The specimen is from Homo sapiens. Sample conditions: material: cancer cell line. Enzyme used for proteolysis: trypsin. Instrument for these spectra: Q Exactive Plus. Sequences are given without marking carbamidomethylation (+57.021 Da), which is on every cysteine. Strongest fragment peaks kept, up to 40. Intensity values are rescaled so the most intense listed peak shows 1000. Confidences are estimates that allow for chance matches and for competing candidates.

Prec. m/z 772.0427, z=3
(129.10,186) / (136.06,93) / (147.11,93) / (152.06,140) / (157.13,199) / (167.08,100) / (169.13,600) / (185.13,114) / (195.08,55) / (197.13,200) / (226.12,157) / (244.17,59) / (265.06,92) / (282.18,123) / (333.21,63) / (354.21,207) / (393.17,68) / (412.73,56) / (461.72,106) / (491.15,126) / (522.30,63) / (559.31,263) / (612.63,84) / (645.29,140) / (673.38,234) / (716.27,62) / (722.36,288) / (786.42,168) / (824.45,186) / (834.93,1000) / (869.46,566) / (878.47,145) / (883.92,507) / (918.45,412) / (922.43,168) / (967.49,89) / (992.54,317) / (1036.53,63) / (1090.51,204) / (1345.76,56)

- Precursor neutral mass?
  Neutral mass = 3 × (m/z − 1.00728) = 2313.106 Da.

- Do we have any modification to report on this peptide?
  Yes, the peptide carries phosphorylation on S6 and phosphorylation on S16.

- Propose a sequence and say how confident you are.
  LAPVPS[+79.9663]PEPQKPAPVS[+79.9663]PESVK
How sure: 0.99

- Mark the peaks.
  169.13 -> PV-CO internal | 918.45 -> y17-H3PO4^2+ | 992.54 -> y10-H3PO4 | 722.36 -> y13^2+ | 559.31 -> y5 | 673.38 -> y13-H3PO4^2+ | 354.21 -> PQK internal | 1090.51 -> y10 | 197.13 -> PV internal | 157.13 -> a2 | 129.10 -> y1-H2O | 824.45 -> y8-H3PO4 | 922.43 -> y8 | 786.42 -> y15-H3PO4^2+ | 226.12 -> PQ internal | 491.15 -> PS[+79.9663]PE internal | 282.18 -> b3 | 185.13 -> b2 | 461.72 -> y8^2+ | 147.11 -> y1 | 265.06 -> PS[+79.9663] internal | 522.30 -> PQKPA internal | 333.21 -> y3 | 716.27 -> PS[+79.9663]PEPQ internal | 412.73 -> y8-H3PO4^2+

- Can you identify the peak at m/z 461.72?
  m/z 461.72 is labelled y8^2+, which refers to the last 8 residues (PVSPESVK), charge 2+.

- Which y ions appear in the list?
  y1, y3, y5, y8, y10 and y13.

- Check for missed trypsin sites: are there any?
  No.